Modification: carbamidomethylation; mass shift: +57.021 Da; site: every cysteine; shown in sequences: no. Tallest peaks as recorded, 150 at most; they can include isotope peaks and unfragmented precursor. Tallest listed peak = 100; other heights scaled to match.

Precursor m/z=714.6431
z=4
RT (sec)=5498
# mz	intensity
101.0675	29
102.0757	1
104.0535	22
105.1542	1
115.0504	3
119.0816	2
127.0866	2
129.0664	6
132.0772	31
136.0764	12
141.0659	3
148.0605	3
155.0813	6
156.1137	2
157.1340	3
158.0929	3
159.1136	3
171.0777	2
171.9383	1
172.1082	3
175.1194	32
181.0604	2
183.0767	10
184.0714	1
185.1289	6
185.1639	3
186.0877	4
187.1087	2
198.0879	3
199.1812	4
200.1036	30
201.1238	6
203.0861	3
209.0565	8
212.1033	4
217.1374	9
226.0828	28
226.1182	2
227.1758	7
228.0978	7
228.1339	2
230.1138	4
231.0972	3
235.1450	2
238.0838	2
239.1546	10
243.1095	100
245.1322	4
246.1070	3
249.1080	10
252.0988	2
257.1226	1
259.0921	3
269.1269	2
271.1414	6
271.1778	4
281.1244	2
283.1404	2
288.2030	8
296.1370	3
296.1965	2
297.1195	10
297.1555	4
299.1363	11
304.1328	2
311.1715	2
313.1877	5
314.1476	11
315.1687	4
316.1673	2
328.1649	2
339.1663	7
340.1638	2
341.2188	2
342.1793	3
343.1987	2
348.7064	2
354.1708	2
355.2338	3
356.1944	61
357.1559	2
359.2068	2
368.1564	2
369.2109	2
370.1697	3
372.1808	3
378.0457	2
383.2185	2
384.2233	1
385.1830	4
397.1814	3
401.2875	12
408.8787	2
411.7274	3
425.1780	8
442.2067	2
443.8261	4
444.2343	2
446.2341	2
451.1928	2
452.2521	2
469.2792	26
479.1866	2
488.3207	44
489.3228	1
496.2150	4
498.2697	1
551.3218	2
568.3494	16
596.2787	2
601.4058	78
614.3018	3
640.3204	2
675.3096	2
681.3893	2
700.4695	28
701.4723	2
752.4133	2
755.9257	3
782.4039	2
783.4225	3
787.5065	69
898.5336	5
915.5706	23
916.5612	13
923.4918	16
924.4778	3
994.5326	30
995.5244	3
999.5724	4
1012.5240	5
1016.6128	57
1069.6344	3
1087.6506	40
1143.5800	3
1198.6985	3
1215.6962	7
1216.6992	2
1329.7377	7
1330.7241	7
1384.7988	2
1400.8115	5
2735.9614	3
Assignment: NQILVQSGTAMLAQANQATQSVLSLLR - 0.99
Precursor error: +3.4 ppm
Intensity explained: 74%
Source protein: Flagellar filament 33 kDa core protein (P21989)
Residues: 260-286
Identified fragments: 243.1095 is b2, 601.4058 is y5, 787.5065 is y7, 356.1944 is b3, 1016.6128 is y9, 488.3207 is y4, 1087.6506 is y10, 175.1194 is y1, 994.5326 is b10-18, 200.1036 is internal AQ, 700.4695 is y6, 226.0828 is b2-17, 469.2792 is b4, 915.5706 is y8, 104.0535 is immonium M, 568.3494 is b5, 923.4918 is b9-18, 401.2875 is y3, 314.1476 is internal QAN, 217.1374 is internal ML-28, 288.2030 is y2, 228.0978 is internal SGT-18, 339.1663 is b3-17, 227.1758 is internal IL, 1329.7377 is y12, 1215.6962 is y11, 271.1414 is internal AQA, 185.1289 is internal LA, 201.1238 is internal LS, 1400.8115 is y13, 898.5336 is y8-17, 313.1877 is internal LAQ, 297.1555 is internal VQS-18, 385.1830 is internal AQAN, 212.1033 is internal TQ-18, 230.1138 is internal TQ, 245.1322 is internal ML, 999.5724 is y9-17, 315.1687 is internal VQS, 186.0877 is internal AN, 271.1778 is y2-17, 199.1812 is internal IL-28, 755.9257 is y14-18^2+, 158.0929 is y1-17, 246.1070 is internal SGT, 1069.6344 is y10-18, 157.1340 is internal LA-28, 1143.5800 is b11, 159.1136 is internal SV-28, 924.4778 is b9-17, 1198.6985 is y11-17, 203.0861 is internal AM, 355.2338 is internal QIL, 172.1082 is internal AQ-28, 228.1339 is internal VQ, 316.1673 is internal AML, 452.2521 is b4-17, 1216.6992 is y11 M+1, 551.3218 is b5-17, 442.2067 is internal QANQ, 341.2188 is internal LVQ, 187.1087 is internal SV, 701.4723 is y6 M+1, 304.1328 is internal TAM, 384.2233 is internal LAQA, 489.3228 is y4 M+1

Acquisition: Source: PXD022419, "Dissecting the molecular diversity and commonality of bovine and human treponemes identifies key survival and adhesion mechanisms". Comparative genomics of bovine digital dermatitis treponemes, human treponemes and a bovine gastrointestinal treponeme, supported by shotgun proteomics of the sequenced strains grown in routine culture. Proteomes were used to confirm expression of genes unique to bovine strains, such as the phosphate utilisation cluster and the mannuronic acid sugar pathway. Sample conditions: material: cell pellet. The enzyme used for digestion was trypsin. Spectrometer: Q Exactive.